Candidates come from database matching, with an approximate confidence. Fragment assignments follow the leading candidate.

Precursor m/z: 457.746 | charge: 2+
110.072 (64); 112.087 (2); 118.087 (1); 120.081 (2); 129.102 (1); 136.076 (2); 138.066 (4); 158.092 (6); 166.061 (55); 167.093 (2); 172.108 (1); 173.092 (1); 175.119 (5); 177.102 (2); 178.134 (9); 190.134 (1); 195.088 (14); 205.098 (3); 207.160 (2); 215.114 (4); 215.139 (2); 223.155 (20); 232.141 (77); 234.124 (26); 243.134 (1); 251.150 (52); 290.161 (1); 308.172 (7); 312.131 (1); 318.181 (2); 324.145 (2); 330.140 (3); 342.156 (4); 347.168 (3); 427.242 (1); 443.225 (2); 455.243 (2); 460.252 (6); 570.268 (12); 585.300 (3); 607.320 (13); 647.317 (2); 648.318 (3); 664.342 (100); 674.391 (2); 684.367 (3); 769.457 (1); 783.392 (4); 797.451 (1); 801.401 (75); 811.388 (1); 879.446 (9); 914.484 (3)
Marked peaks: y1 = 175.12 | y2 = 232.14 | y3 = 347.17 | y4 = 460.25 | y5 = 607.32 | y6 = 664.34 | y7 = 801.40 | b2 = 251.15 | b3 = 308.17 | b4 = 455.24 | y1-NH3 = 158.09 | y2-NH3 = 215.11 | y3-NH3 = 330.14 | y4-NH3 = 443.23 | y6-NH3 = 647.32 | y7-H2O = 783.39 | b3-H2O = 290.16 | a2 = 223.16 | a4 = 427.24 | p = 914.48 | internal HG-CO = 167.09 | internal GF-CO = 177.10 | internal HG = 195.09 | internal GF = 205.10 | internal GFL = 318.18 | internal HGF = 342.16 | immonium H = 110.07 | immonium R-NH3 = 112.09 | immonium F = 120.08
Assignment: IHGFLDGR (near certain)
Modifications: none
Formula: C41H63N13O11
Theoretical neutral mass: 913.4770 Da
Matched intensity: 77%
Bonds covered: 7 of 7
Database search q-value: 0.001
Source protein: 2,3-bisphosphoglycerate-independent phosphoglycerate mutase (gpmI, P39773)
Residues: 146-153
Protein's organism: Bacillus subtilis
Precursor neutral mass: 913.477 Da
Residues the ladder does not order: none

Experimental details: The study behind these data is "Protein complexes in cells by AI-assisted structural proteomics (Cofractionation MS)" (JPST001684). organism=Bacillus subtilis subsp. subtilis str. 168. Protease: trypsin. Instrument: Q Exactive.